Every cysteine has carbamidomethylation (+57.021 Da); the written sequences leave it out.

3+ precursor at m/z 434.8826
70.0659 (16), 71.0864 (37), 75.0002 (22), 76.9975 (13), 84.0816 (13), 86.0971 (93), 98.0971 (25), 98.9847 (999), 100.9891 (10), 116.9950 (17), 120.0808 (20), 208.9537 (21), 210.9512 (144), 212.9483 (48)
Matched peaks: 84.0816 [imm(K-NH3)]
Putative peptide: KKEGNDGTYYK
ID confidence: tentative

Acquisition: Proteolysis: trypsin.